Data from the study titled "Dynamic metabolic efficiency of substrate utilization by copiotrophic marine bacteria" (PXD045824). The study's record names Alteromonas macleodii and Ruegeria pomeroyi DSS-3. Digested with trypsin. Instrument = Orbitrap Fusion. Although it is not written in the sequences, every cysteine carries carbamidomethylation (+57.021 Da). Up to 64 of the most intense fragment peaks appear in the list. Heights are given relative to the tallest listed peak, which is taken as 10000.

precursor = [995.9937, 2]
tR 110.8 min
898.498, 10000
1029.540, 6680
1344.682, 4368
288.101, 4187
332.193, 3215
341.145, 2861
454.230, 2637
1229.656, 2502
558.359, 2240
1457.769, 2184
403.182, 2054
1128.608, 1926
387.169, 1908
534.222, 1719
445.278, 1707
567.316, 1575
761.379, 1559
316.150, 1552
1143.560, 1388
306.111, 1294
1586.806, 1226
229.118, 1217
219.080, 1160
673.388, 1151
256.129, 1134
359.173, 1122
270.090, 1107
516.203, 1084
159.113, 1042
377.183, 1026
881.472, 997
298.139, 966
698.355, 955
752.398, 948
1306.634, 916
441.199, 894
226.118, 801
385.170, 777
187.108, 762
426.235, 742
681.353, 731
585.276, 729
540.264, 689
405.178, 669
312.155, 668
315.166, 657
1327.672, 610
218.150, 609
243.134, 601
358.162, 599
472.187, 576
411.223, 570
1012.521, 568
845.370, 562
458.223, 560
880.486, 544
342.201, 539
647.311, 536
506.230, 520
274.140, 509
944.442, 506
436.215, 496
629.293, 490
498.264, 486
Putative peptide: MSSVEIDTVMPQDLINAK
P(correct): 99%
PTMs: none
Chemical formula: C84H143N21O30S2
Calculated mass: 1989.9751 Da
Precursor mass error: -1.1 ppm
Share of listed intensity explained: 82%
Backbone bonds with an ion: 14 of 17
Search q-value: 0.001
Organism: Ruegeria pomeroyi
Order taken from the database: M1-S2, P11-Q12, A17-K18
What each peak is: 898.498 [y8], 1029.540 [y9], 1344.682 [y12], 288.101 [b3-H2O], 332.193 [y3], 341.145 [int PQD], 454.230 [int PQDL], 1229.656 [y11], 558.359 [y5], 1457.769 [y13], 403.182 [int SSVE], 1128.608 [y10], 387.169 [b4-H2O], 534.222 [b5], 445.278 [y4], 567.316 [int PQDLI], 316.150 [int SVE], 306.111 [b3], 1586.806 [y14], 229.118 [int VE], 219.080 [b2], 673.388 [y6], 256.129 [int SSV-H2O], 159.113 [int SV-CO], 377.183 [a4], 881.472 [y8-NH3], 298.139 [int SVE-H2O], 226.118 [int PQ], 187.108 [int SV], 681.353 [int PQDLIN], 405.178 [b4], 315.166 [y3-NH3], 218.150 [y2], 243.134 [int EI], 358.162 [int EID], 472.187 [int MPQD], 1012.521 [y9-NH3], 845.370 [b8-H2O], 880.486 [y8-H2O], 342.201 [int VEI], 647.311 [b6], 506.230 [a5], 274.140 [int SSV], 944.442 [b9-H2O], 629.293 [b6-H2O]